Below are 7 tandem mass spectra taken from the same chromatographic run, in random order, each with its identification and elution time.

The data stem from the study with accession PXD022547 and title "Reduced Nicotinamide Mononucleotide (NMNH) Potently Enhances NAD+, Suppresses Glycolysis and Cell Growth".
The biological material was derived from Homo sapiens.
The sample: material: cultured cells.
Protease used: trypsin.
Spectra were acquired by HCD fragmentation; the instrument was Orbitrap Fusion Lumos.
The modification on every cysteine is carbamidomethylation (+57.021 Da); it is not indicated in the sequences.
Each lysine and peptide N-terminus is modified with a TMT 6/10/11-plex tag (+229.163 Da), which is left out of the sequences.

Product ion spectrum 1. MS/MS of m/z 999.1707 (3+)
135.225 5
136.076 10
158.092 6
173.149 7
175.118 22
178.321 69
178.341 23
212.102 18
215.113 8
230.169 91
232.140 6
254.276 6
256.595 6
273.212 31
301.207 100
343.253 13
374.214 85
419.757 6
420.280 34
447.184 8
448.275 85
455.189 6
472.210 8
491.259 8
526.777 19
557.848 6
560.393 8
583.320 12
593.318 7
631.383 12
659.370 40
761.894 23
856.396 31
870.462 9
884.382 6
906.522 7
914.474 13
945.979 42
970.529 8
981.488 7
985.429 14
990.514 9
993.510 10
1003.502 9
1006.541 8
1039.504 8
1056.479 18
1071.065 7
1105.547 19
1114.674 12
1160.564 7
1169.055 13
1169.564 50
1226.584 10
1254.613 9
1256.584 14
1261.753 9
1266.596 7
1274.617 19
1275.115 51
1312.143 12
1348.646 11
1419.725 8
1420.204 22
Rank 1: AFPNPYADYNKSLAEGYFDAAGR [99%]
Labelled peaks: 136.076 [imm Y], 158.092 [y1-NH3+], 175.118 [y1+], 212.102 [PN internal], 215.113 [y2-NH3+], 230.169 [intact tag], 232.140 [y2+], 273.212 [a1+], 301.207 [b1+], 374.214 [y4+], 420.280 [a2+], 447.184 [PYAD internal], 448.275 [b2+], 472.210 [y5-NH3+], 659.370 [b4+], 856.396 [y8+], 870.462 [b11++], 945.979 [y15++], 970.529 [b13++], 985.429 [y9+], 990.514 [b7+], 993.510 [precursor-NH3+++], 1003.502 [y16++], 1056.479 [y10+], 1105.547 [b8+], 1160.564 [y19-NH3++], 1169.055 [y19++], 1169.564 [y11+], 1256.584 [y12+], 1274.617 [y21++], 1275.115 [y21++ isotope]
Retention time: 77.9 min

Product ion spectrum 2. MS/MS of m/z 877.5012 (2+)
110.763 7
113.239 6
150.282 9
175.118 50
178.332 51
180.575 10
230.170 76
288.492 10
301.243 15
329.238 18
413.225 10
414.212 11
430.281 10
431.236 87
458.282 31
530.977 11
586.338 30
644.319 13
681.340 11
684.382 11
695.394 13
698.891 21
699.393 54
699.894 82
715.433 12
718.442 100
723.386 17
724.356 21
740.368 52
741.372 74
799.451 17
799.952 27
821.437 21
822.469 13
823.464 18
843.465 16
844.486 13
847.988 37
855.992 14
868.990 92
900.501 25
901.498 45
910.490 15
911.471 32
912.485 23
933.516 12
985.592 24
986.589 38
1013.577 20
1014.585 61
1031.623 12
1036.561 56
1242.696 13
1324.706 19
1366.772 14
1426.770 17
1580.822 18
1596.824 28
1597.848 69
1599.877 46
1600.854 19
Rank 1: VEQHVVDGKER [99%]
Labelled peaks: 175.118 [y1+], 230.170 [intact tag], 301.243 [a1+], 329.238 [b1+], 430.281 [a2+], 458.282 [b2+], 586.338 [b3+], 718.442 [y4+], 723.386 [b4+], 822.469 [b5+], 868.990 [precursor-NH3++], 1013.577 [y7-H2O+], 1014.585 [y7-NH3+], 1036.561 [b7+]
Retention time: 26.0 min

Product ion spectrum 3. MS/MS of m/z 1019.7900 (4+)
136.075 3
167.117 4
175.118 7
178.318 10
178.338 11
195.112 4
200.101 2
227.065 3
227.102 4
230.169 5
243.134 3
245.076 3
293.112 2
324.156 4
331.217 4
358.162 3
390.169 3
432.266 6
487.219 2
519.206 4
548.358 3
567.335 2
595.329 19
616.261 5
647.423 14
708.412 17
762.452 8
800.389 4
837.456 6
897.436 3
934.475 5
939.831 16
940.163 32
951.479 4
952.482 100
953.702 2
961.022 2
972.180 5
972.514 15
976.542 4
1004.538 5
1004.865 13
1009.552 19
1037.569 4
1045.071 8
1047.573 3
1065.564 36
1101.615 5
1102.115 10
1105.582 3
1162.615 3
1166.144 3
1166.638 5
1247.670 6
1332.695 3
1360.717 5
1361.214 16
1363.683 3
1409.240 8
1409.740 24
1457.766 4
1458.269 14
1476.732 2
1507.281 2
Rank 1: TTYLEDLPPPPEYELAPSKLEEEVDDVFLIR [99%]
Labelled peaks: 136.075 [imm Y], 167.117 [PP-CO internal], 175.118 [y1+], 195.112 [PP internal], 227.065 [ED-H2O internal], 227.102 [PE internal], 230.169 [intact tag], 243.134 [LE internal], 245.076 [ED internal], 293.112 [EY internal], 324.156 [PPE internal], 331.217 [b1+], 358.162 [LED internal], 390.169 [PEY internal], 432.266 [b2+], 487.219 [PPEY internal], 519.206 [PEYE internal], 548.358 [y4+], 567.335 [a3+], 595.329 [b3+], 616.261 [PPEYE internal], 647.423 [y5+], 708.412 [b4+], 762.452 [y6+], 837.456 [b5+], 934.475 [b6-H2O+], 939.831 [y22+++], 940.163 [y22+++ isotope], 952.482 [b6+], 961.022 [y14++], 972.180 [y23+++], 972.514 [y23+++ isotope], 976.542 [y8+], 1004.538 [y24+++], 1004.865 [y24+++ isotope], 1009.552 [y15++], 1037.569 [a7+], 1045.071 [y16++], 1065.564 [b7+], 1101.615 [y17++], 1102.115 [y17++ isotope], 1105.582 [y9+], 1162.615 [b8+], 1166.144 [y18++], 1166.638 [y18++ isotope], 1247.670 [y19++], 1360.717 [y21++], 1361.214 [y21++ isotope], 1363.683 [y11+], 1409.240 [y22++], 1409.740 [y22++ isotope], 1457.766 [y23++], 1458.269 [y23++ isotope]
Retention time: 105.5 min

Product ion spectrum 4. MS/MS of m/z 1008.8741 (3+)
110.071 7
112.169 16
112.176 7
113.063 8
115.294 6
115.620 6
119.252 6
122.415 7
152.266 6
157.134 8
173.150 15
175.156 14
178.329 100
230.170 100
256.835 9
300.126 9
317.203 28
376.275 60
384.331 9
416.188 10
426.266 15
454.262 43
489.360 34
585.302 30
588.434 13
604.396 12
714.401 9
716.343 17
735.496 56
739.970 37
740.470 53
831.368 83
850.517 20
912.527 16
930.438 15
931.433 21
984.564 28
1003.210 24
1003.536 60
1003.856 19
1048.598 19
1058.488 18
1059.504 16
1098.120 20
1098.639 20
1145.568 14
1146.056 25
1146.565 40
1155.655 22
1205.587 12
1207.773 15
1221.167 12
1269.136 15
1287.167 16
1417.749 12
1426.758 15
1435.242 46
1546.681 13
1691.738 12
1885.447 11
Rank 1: SHMMDVQGSTQDSAIKDFVLK [99%]
Labelled peaks: 110.071 [imm H], 230.170 [intact tag], 317.203 [b1+], 376.275 [y1+], 416.188 [b5++], 426.266 [a2+], 454.262 [b2+], 489.360 [y2+], 585.302 [b3+], 588.434 [y3+], 604.396 [y6++], 716.343 [b4+], 735.496 [y4+], 739.970 [y9++], 740.470 [y9++ isotope], 831.368 [b5+], 850.517 [y5+], 930.438 [b6+], 1003.210 [precursor-NH3+++], 1003.536 [precursor-NH3+++ isotope], 1058.488 [b7+], 1145.568 [b17++], 1207.773 [y6+], 1546.681 [b12+]
Retention time: 67.2 min

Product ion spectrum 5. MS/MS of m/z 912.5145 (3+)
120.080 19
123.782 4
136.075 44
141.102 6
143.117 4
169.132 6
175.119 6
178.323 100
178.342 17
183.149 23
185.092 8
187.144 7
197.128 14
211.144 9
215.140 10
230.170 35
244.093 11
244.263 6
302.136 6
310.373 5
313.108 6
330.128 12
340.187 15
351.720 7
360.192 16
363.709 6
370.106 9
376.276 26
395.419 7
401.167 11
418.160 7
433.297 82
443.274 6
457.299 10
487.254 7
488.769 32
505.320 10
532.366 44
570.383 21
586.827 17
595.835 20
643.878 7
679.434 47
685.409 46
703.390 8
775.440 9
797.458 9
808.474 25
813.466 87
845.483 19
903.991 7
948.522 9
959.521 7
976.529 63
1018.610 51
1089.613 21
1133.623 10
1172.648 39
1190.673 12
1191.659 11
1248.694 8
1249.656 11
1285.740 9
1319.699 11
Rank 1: QVLDQYLTLLADDPLEFVGK [99%]
Labelled peaks: 120.080 [imm F], 136.075 [imm Y], 183.149 [PL-CO internal], 187.144 [LT-CO internal], 197.128 [LT-H2O internal], 211.144 [PL internal], 215.140 [LT internal], 230.170 [intact tag], 244.093 [DQ internal], 340.187 [PLE internal], 376.276 [y1+], 433.297 [y2+], 457.299 [b2+], 487.254 [PLEF internal], 532.366 [y3+], 570.383 [b3+], 679.434 [y4+], 685.409 [b4+], 808.474 [y5+], 813.466 [b5+], 976.529 [b6+], 1018.610 [y7+], 1089.613 [b7+], 1172.648 [b8-H2O+], 1285.740 [b9-H2O+], 1319.699 [y10+]
Retention time: 108.6 min

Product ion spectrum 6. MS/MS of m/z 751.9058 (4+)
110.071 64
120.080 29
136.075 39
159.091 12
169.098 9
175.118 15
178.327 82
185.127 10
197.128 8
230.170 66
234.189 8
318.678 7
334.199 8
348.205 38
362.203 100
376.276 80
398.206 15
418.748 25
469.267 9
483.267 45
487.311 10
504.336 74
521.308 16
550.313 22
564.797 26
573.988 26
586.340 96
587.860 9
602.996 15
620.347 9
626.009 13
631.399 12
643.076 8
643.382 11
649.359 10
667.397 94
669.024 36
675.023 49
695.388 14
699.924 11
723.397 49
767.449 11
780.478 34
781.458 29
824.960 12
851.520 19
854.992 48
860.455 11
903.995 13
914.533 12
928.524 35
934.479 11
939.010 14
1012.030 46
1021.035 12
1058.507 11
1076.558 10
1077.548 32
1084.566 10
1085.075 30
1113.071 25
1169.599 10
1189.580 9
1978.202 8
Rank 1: LAGDHIEYYKASSEMALYQK [99%]
Labelled peaks: 110.071 [imm H], 136.075 [imm Y], 185.127 [AL internal], 230.170 [intact tag], 334.199 [y3++], 362.203 [b5++], 376.276 [y1+], 418.748 [b6++], 483.267 [b7++], 487.311 [y2-NH3+], 504.336 [y2+], 550.313 [b10+++], 564.797 [b8++], 573.988 [b11+++], 586.340 [b4+], 602.996 [b12+++], 667.397 [y3+], 675.023 [b14+++], 723.397 [b5+], 780.478 [y4+], 824.960 [b10++], 851.520 [y5+], 903.995 [b12++], 939.010 [y12++], 1012.030 [b14++], 1076.558 [y14-NH3++], 1077.548 [b15++], 1085.075 [y14++], 1113.071 [b16++], 1169.599 [b17++]
Retention time: 64.1 min

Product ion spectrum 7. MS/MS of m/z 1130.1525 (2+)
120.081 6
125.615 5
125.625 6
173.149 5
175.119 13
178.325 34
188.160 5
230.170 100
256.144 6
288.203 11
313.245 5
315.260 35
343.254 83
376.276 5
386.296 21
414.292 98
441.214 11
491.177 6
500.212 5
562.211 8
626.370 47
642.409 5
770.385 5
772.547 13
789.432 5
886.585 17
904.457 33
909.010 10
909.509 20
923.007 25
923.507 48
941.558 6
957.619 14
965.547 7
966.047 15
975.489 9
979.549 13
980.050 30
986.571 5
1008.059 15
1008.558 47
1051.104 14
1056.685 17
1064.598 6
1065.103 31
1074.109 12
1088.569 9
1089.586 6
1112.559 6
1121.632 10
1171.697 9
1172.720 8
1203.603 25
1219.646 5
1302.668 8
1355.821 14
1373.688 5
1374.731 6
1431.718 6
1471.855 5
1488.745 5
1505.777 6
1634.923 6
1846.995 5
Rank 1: LAPDYDALDVANKIGII [99%]
Labelled peaks: 230.170 [intact tag], 315.260 [a1+], 343.254 [b1+], 386.296 [a2+], 414.292 [b2+], 491.177 [PDYD internal], 562.211 [PDYDA internal], 626.370 [b4+], 642.409 [VANK internal], 772.547 [y5+], 789.432 [b5+], 886.585 [y6+], 904.457 [b6+], 923.007 [b13++], 923.507 [y15++], 957.619 [y7+], 975.489 [b7+], 979.549 [b14++], 980.050 [b14++ isotope], 1008.059 [b15++], 1056.685 [y8+], 1064.598 [b16++], 1088.569 [b8+], 1121.632 [precursor-NH3++], 1203.603 [b9+], 1302.668 [b10+], 1355.821 [y11+], 1373.688 [b11+]
Retention time: 104.0 min